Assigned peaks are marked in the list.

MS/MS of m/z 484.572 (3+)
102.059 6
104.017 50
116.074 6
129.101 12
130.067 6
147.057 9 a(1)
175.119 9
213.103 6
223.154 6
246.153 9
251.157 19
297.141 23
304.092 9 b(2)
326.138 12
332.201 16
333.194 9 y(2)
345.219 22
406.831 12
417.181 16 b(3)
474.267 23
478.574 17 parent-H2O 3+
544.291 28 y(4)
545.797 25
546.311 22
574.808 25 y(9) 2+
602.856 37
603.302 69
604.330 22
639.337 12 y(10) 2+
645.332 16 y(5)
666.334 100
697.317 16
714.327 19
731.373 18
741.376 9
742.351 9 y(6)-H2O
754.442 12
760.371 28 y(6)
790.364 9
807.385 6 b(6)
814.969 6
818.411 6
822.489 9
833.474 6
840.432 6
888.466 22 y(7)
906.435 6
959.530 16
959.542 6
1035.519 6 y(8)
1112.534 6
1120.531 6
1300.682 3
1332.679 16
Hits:
* C[+71.0371]ELFKDTPNWK - 99%
Formula: C66H98N16O19S; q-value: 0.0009; Source protein: Titin (A0A8P4FY84); Protein positions: 4237-4247; Organism: Dicentrarchus labrax; Measured neutral mass: 1450.694 Da

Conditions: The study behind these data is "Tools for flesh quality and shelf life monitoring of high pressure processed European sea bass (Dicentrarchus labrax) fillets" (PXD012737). Organism(s): Dicentrarchus labrax. Recorded for this sample: run type: pooled QC. Digestion enzyme: trypsin. The mass spectrometer was TripleTOF 5600.